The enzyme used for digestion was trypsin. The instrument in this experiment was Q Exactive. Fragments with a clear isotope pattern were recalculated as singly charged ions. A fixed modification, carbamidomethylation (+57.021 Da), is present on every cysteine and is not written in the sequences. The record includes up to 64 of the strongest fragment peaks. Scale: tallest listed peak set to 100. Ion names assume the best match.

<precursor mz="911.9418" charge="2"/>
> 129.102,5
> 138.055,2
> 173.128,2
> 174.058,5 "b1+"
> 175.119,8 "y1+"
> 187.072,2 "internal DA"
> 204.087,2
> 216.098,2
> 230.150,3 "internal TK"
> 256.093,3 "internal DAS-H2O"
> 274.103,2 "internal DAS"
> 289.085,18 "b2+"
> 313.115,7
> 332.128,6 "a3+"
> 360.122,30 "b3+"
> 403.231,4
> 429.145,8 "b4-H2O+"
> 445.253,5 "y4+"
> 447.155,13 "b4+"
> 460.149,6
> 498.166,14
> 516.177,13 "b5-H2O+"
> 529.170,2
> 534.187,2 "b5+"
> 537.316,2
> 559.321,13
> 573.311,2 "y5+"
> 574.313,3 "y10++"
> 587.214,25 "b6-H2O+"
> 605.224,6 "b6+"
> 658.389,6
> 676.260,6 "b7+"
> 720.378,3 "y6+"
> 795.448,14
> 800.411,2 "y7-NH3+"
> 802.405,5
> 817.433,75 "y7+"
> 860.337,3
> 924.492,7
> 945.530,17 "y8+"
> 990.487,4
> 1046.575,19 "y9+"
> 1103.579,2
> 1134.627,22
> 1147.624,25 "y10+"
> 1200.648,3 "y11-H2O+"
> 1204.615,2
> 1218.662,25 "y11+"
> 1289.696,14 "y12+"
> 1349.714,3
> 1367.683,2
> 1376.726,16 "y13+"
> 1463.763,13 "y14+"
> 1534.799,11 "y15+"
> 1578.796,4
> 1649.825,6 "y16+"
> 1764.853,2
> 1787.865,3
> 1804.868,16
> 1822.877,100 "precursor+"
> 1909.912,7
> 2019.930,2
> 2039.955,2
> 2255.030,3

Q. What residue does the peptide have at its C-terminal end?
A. Arginine, symbol R.

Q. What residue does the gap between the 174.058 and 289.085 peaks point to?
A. The gap is 115.027, which matches aspartate (D), residue mass 115.027.

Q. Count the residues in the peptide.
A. Residue count: 17.

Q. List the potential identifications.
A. (ac)-MDASSAATTKPFQGNVR
Probability correct: 0.99

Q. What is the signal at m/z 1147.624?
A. The peak at m/z 1147.624 is assigned to y10+, which represents the last 10 residues (TTKPFQGNVR), charge 1+.

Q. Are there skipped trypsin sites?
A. There are none.

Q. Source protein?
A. Phosphatase-like protein, putative (TB927.1.3200, Q4GYQ3), residues 1 to 17.